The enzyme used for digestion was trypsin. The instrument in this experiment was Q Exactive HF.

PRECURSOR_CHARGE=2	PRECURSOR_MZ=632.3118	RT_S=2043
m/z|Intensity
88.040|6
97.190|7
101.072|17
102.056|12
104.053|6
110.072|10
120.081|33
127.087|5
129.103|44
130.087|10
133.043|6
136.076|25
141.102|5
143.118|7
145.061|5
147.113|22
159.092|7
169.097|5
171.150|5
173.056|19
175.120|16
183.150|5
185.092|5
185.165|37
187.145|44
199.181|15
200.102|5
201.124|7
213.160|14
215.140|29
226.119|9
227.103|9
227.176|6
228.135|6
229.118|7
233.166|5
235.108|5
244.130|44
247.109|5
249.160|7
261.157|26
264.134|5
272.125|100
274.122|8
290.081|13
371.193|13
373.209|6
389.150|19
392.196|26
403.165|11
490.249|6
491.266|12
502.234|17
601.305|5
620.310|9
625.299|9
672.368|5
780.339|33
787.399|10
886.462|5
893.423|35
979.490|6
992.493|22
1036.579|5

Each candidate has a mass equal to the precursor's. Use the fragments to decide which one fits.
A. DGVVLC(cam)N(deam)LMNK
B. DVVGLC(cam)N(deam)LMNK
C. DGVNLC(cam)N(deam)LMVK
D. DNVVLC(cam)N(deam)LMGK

A - DGVVLC(cam)N(deam)LMNK.

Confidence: 95%
Annotation:
| m/z | ion |
|---|---|
| 88.040 | a1 |
| 104.053 | immonium M |
| 129.103 | y1-18 |
| 130.087 | y1-17 |
| 133.043 | immonium C(cam) |
| 145.061 | a2 |
| 147.113 | y1 |
| 173.056 | b2 |
| 244.130 | a3 |
| 261.157 | y2 |
| 272.125 | b3 |
| 371.193 | b4 |
| 389.150 | LC(cam)N(deam) internal |
| 392.196 | y3 |
| 502.234 | LC(cam)N(deam)L internal |
| 620.310 | y5 |
| 780.339 | y6 |
| 893.423 | y7 |
| 992.493 | y8 |